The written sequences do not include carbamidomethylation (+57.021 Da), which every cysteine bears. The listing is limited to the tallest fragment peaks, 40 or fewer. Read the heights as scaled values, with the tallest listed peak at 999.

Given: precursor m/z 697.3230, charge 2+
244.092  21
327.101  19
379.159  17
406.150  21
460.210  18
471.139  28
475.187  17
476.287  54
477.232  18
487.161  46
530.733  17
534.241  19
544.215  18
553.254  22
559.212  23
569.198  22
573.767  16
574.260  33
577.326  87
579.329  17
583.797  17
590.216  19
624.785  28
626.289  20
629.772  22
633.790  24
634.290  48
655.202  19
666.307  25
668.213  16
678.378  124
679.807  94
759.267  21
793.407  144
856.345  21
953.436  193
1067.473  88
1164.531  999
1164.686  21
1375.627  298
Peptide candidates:
  QTPNCDTTSLTR: secure
Molecular formula: C54H92N18O23S
Calculated mass: 1392.6303 Da
Precursor error: +0.8 ppm
Matched intensity: 66%
Backbone bonds with an ion: 7 of 11
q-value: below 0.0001
Protein: Complement C3-like (LOC116064053, A0A8D0AA77)
Location: 771-782
Residues the ladder does not order: Q1-T2, S9-R12
Fragment ions:
mz,ion
476.287,y4
487.161,int(PNCD)
534.241,y9++
573.767,y10-H2O++
574.260,y10-NH3++
577.326,y5
624.785,y11-NH3++
678.378,y6
793.407,y7
953.436,y8
1067.473,y9
1164.531,y10

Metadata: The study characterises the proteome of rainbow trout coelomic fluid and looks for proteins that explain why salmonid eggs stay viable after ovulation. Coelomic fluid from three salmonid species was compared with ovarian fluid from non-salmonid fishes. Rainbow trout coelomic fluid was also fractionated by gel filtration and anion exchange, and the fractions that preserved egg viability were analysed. Proteins were cut into peptides with trypsin. For these measurements the instrument was timsTOF Pro.